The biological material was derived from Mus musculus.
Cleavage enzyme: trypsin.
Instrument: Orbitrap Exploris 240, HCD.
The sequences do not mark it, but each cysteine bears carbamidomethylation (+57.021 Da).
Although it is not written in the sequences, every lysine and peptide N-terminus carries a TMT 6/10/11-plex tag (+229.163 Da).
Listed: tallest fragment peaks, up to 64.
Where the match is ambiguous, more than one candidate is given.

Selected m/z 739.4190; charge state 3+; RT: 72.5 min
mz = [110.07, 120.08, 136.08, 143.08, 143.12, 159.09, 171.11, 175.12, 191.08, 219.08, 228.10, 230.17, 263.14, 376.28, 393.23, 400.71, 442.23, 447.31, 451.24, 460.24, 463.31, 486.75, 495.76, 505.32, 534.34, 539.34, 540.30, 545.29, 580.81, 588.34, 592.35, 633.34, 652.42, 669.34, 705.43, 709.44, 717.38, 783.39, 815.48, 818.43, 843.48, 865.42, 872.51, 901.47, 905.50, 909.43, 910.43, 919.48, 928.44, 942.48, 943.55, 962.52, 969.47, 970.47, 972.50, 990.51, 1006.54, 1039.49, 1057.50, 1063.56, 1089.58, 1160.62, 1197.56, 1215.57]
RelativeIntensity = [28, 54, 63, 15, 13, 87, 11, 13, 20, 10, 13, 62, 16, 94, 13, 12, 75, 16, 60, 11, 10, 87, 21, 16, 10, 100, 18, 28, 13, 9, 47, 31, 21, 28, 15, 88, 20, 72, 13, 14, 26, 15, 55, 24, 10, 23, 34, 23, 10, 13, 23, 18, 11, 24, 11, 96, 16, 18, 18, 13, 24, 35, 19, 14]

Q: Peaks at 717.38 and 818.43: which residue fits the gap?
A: The gap is 101.05, which matches threonine (T), residue mass 101.05.

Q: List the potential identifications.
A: LMNETTAVALAYGIYK (99%)

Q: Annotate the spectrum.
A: 136.08 imm(Y) | 230.17 whole tag | 376.28 y1 | 539.34 y2 | 588.34 b3 | 652.42 y3 | 709.44 y4 | 717.38 b4 | 818.43 b5 | 872.51 y5 | 901.47 b6-18 | 919.48 b6 | 943.55 y6 | 962.52 a7 | 972.50 b7-18 | 990.51 b7 | 1089.58 b8 | 1160.62 b9

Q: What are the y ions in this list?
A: y1, y2, y3, y4, y5 and y6.

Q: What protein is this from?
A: Heat shock 70 kDa protein 4L (Hspa4l, P48722), residues 170 to 185 (other genes whose proteins hold it: 1).